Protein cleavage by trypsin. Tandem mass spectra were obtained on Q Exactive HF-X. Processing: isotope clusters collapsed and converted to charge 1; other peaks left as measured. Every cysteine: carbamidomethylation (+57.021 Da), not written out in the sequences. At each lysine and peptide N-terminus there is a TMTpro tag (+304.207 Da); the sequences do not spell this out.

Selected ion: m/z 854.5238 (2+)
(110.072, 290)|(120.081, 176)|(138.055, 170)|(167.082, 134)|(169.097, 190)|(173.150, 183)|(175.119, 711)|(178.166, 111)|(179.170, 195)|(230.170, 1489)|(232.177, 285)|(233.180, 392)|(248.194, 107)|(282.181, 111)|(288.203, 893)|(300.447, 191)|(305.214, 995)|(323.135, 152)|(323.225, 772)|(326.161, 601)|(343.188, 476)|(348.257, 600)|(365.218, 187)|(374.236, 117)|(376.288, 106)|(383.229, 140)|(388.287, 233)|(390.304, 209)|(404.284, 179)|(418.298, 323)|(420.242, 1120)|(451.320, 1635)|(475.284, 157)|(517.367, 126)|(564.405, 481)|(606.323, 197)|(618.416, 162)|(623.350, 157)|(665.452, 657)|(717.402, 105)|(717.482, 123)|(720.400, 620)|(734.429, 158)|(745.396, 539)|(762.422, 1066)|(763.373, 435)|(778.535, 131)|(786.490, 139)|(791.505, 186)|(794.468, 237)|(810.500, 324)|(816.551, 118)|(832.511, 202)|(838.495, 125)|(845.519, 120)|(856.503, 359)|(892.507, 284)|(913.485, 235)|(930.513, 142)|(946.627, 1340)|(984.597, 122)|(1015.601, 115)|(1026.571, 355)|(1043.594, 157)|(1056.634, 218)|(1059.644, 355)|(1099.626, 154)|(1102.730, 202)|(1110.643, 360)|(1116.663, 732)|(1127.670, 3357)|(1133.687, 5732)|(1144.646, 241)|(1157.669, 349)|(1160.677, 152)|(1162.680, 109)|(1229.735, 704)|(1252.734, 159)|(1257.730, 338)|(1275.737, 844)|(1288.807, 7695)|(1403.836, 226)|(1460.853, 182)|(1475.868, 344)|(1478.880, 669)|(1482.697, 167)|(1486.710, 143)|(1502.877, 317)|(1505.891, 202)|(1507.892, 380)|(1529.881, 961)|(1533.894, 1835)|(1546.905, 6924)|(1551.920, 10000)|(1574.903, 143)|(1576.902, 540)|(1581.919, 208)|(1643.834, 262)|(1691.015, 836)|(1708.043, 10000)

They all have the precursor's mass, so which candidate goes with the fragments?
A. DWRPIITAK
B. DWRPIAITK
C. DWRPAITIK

Candidate C. b and y ions matched in the spectrum: 8 for A, 10 for B and 14 for C.

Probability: 0.99
Fragment assignments: y1 at 451.320 | y2 at 564.405 | y3 at 665.452 | y4 at 778.535 | y6 at 946.627 | y7 at 1102.730 | y8 at 1288.807 | b1 at 420.242 | b2 at 606.323 | b3 at 762.422 | b5 at 930.513 | b6 at 1043.594 | b7 at 1144.646 | b8 at 1257.730 | b3-NH3 at 745.396 | b5-NH3 at 913.485 | b6-NH3 at 1026.571 | a3 at 734.429 | a6 at 1015.601 | a8 at 1229.735 | precursor-H2O++ at 845.519 | precursor at 1708.043 | PAI internal at 282.181 | PAIT internal at 383.229 | intact tag at 305.214